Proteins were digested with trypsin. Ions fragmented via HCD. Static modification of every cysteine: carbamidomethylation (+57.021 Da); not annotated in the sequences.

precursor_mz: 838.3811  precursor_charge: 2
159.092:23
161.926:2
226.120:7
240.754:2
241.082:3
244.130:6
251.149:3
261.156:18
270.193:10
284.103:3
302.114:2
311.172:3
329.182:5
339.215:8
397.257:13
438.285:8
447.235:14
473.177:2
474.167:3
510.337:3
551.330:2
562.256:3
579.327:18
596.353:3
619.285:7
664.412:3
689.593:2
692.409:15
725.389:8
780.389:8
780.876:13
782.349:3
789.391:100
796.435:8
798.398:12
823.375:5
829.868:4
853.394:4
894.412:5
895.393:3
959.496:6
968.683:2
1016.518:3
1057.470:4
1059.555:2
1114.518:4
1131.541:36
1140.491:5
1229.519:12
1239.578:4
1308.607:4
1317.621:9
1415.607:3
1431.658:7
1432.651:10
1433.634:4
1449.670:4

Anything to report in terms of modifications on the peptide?
Yes (phosphorylation on S3).

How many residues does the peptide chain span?
14 residues long.

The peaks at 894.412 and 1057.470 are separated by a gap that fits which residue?
The observed gap, 163.058, agrees with the residue mass of tyrosine (Y), 163.063.

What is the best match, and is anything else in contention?
RLS[Phospho]VSAEAYGDWNK (98%)

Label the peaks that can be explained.
261.156: y2 +NK; 447.235: y3 +W; 562.256: y4 +D; 619.285: y5 +G; 782.349: y6 +Y; 853.394: y7 +A; 1140.491: y10 +SAE; 1239.578: y11 +V; 270.193: b2 +RL; 823.375: b7; 894.412: b8 +A; 1057.470: b9 +Y; 1229.519: b11 +GD; 1415.607: b12 +W; 244.130: y2-NH3; 1308.607: y12-H3PO4; 339.215: b3-H3PO4; 438.285: b4-H3PO4; 596.353: b6-H3PO4; 725.389: b7-H3PO4; 796.435: b8-H3PO4; 959.496: b9-H3PO4; 1016.518: b10-H3PO4; 1131.541: b11-H3PO4; 1317.621: b12-H3PO4; 1431.658: b13-H3PO4; 789.391: p-H3PO4++; 829.868: p-NH3++; 302.114: internal DW; 473.177: internal GDWN; 159.092: Imm-W; 1432.651: b13-H3PO4 13C

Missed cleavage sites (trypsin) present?
1 left uncut: after R1.

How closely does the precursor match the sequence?
The theoretical value, m/z 838.3774, yields a relative error of +4.4 ppm.